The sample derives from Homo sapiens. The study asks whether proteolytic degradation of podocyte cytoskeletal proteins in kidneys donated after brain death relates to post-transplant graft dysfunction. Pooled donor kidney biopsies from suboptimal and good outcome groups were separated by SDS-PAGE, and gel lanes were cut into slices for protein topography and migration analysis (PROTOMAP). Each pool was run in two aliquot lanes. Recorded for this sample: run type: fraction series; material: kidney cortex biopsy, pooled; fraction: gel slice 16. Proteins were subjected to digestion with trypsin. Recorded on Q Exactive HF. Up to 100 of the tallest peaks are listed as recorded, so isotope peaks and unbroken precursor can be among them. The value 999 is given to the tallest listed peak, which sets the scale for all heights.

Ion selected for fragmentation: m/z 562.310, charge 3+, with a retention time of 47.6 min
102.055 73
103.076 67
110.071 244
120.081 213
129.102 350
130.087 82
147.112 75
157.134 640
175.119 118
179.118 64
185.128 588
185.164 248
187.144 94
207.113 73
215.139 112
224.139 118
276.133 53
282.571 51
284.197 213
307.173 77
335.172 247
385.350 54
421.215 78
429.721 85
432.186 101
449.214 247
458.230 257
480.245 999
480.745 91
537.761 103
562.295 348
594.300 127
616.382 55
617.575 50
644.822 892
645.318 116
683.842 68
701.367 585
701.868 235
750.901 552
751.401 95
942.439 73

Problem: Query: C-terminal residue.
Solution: It is arginine (R).

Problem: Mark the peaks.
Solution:
* 175.12 = y1 +R
* 429.72 = y7^2+
* 480.25 = y8^2+ +T
* 537.76 = y9^2+ +D
* 594.30 = y10^2+ +L
* 644.82 = y11^2+ +T
* 701.37 = y12^2+ +I
* 750.90 = y13^2+ +V
* 185.13 = b2 +AL
* 284.20 = b3 +V
* 157.13 = a2
* 187.14 = int IT-CO
* 215.14 = int IT
* 480.75 = y8^2+ M+1
* 701.87 = y12^2+ M+1
* 751.40 = y13^2+ M+1

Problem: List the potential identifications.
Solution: ALVITLDTPVC(+57.02)GNRR
Match confidence: confident
Competing matches: nothing close

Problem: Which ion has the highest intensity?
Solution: m/z 480.245 is due to y8^2+, that is, the last 8 residues (TPVCGNRR), charge 2+.